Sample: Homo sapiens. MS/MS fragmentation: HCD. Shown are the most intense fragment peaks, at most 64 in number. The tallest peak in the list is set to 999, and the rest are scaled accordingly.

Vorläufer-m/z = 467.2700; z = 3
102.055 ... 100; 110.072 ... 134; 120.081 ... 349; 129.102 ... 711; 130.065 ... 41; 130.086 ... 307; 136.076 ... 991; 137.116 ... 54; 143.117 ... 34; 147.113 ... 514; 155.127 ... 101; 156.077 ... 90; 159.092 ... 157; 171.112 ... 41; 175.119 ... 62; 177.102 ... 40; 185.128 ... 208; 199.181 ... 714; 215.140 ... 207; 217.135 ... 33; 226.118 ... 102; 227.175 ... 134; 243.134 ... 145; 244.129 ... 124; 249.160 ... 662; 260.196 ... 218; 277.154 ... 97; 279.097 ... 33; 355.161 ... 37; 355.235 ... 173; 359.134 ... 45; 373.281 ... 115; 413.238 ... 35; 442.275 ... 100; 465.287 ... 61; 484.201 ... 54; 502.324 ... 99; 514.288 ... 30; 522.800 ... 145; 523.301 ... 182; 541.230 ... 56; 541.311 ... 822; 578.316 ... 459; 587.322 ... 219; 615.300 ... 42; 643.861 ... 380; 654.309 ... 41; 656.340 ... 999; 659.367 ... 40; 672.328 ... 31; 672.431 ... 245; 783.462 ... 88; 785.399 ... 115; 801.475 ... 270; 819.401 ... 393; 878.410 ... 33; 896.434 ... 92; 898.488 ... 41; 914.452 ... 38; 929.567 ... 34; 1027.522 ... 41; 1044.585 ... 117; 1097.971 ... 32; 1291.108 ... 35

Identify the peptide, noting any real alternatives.
ILEN[Deamidated]KEGLELLK
Reliability: 90%

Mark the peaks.
immonium E = 102.055 | y1-H2O = 129.102 | y1-NH3 = 130.086 | y1 = 147.113 | a2 = 199.181 | b2 = 227.175 | y2 = 260.196 | y3 = 373.281 | int GLEL = 413.238 | y8^2+ = 465.287 | y4 = 502.324 | y9-NH3^2+ = 514.288 | y9^2+ = 522.800 | y9^2+ M+1 = 523.301 | y10-H2O^2+ = 578.316 | y10^2+ = 587.322 | y11^2+ = 643.861 | y6 = 672.431 | y7-H2O = 783.462 | b7 = 785.399 | y7 = 801.475 | b8 = 898.488 | y8 = 929.567 | b9 = 1027.522 | y9 = 1044.585